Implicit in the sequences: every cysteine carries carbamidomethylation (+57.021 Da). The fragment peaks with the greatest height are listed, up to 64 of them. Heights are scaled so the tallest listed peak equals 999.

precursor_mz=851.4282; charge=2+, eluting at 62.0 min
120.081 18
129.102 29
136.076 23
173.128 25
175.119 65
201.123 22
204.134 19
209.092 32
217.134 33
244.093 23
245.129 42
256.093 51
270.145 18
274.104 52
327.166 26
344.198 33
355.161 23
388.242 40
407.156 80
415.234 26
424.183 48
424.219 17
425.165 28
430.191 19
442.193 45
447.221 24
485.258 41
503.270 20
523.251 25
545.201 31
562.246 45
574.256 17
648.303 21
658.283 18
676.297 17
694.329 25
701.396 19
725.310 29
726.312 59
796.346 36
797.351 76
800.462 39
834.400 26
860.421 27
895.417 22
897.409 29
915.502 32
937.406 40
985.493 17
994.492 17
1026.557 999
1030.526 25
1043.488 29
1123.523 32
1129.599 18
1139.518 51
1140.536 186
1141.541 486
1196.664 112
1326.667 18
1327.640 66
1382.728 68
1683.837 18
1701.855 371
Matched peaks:
ion	m/z
y1	175.119
y6	701.396
y7	800.462
y9	1026.557
y11	1196.664
y13	1382.728
b7	676.297
b6-H2O	545.201
b7-H2O	658.283
a7	648.303
p	1701.855
int(GEG)	244.093
Likeliest peptide: TSMGEGIPEVQVAIDR
Conf.: 90%
Modified residues: none | Formula: C71H120N20O26S | Mass error: +0.9 ppm | Cleavages seen: 6 of 15 | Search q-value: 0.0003 | Observed mass: 1700.842 Da | Order not fixed by the main ion series: T1-M3, G4-E5, G6-I7, P8-E9, Q11-D15

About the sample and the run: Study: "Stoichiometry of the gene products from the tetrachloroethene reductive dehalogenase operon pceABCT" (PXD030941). Digestion: trypsin. The instrument was Orbitrap Exploris 480.